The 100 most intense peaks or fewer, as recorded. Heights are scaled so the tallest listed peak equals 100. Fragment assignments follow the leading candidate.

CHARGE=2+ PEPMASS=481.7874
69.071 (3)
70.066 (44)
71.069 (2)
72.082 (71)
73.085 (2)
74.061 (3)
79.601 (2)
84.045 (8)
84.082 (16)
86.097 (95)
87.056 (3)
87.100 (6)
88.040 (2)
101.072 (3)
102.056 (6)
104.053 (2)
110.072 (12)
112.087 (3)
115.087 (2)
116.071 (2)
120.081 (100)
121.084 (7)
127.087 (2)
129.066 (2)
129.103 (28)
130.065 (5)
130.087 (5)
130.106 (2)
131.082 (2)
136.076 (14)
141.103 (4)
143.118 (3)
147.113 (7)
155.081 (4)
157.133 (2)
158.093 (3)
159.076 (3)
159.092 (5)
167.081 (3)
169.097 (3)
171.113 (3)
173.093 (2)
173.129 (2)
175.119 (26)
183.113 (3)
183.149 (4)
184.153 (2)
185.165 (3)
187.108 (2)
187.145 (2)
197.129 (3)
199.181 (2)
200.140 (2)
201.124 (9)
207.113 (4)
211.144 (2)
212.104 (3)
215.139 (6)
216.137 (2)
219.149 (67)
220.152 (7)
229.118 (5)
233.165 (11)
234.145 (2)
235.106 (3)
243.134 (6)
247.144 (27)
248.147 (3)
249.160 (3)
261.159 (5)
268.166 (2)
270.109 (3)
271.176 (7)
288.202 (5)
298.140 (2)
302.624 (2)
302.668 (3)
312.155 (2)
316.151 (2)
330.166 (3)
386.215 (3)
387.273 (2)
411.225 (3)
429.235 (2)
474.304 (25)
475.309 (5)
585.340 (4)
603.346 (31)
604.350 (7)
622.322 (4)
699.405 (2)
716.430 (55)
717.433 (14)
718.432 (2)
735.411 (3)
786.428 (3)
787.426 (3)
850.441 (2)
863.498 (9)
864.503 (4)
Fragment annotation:
| m/z | ion |
|---|---|
| 72.082 | immonium V |
| 73.085 | immonium V M+1 |
| 84.045 | immonium E-H2O |
| 86.097 | immonium L/I |
| 87.100 | immonium L/I M+1 |
| 102.056 | immonium E |
| 112.087 | immonium R-NH3 |
| 120.081 | immonium F |
| 121.084 | immonium F M+1 |
| 158.093 | y1-NH3 |
| 169.097 | SV-H2O internal |
| 175.119 | y1 |
| 187.108 | SV internal |
| 215.139 | LE-CO internal |
| 219.149 | a2 |
| 220.152 | a2 M+1 |
| 233.165 | FL-CO internal |
| 243.134 | LE internal |
| 247.144 | b2 |
| 248.147 | b2 M+1 |
| 261.159 | FL internal |
| 271.176 | y2-NH3 |
| 288.202 | y2 |
| 298.140 | ESV-H2O internal |
| 312.155 | LES-H2O internal |
| 316.151 | ESV internal |
| 330.166 | LES internal |
| 387.273 | y3 |
| 429.235 | LESV internal |
| 474.304 | y4 |
| 475.309 | y4 M+1 |
| 585.340 | y5-H2O |
| 603.346 | y5 |
| 604.350 | y5 M+1 |
| 699.405 | y6-NH3 |
| 716.430 | y6 |
| 717.433 | y6 M+1 |
| 718.432 | y6 M+2 |
| 863.498 | y7 |
| 864.503 | y7 M+1 |
Hits:
1. VFLESVIR, probability 99%
Elemental formula: C45H75N11O12; Calculated monoisotopic mass: 961.5597 Da; Precursor mass error: +0.6 ppm; Cleavages seen: 7 of 7; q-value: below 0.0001; Source protein: Histone H4 (EmuJ_000128000, A0A087VZ54); Position in protein: 61-68; Measured neutral mass: 961.560 Da; Order taken from the database: none

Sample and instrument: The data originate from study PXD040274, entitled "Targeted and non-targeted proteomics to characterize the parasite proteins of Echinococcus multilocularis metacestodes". Sample species: Echinococcus multilocularis. Sample details: material: metacestode vesicle tissue; method: nanoLC C18, Q Exactive, data-dependent label-free. Proteins were proteolysed with trypsin. These are HCD spectra.